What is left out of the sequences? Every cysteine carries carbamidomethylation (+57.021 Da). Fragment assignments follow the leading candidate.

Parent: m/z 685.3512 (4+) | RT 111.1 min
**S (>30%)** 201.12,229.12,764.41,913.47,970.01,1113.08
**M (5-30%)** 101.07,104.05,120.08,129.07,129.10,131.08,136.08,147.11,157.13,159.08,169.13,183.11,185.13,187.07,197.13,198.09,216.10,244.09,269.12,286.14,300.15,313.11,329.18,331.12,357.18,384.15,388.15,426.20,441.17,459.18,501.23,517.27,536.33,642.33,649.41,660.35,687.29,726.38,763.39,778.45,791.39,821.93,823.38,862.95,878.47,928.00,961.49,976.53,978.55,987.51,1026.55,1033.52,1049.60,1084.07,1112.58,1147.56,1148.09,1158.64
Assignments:
  147.11 y_1 +K
  536.33 y_4 +FNK
  649.41 y_5 +L
  778.45 y_6 +E
  978.55 y_8 +SL
  1049.60 y_9 +A
  862.95 y_14^2
  970.01 y_16^2 +IT
  1026.55 y_17^2 +I
  1084.07 y_18^2 +D
  1112.58 y_19^2 +G
  1148.09 y_20^2 +A
  229.12 b_2 +LD
  300.15 b_3 +A
  357.18 b_4 +G
  687.29 b_8
  913.47 b_10 +II
  129.10 y_1-H2O
  961.49 y_16-NH3^2
  426.20 b_5-H2O
  201.12 a_2
  329.18 a_4
  101.07 int AG-CO
  129.07 int AG
  131.08 int SA-CO
  159.08 int SA
  187.07 int DA
  198.09 int AGS-H2O
  216.10 int AGS
  244.09 int DAG
  286.14 int GDI
  331.12 int DAGS
  120.08 imm(F)
  1113.08 y_19^2 M+1
Interpretation: LDAGSAGDIITCRPFDASLELFNKK
Conf.: near certain, 99%
Mods: only the fixed ones | Formula: C120H192N32O39S | Theoretical neutral mass: 2737.3745 Da | Error: +0.4 ppm | Observed mass: 2737.376 Da

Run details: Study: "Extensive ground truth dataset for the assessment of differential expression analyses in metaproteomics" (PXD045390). The protease here was trypsin. Spectra were acquired by HCD fragmentation; the instrument was Orbitrap Exploris 480.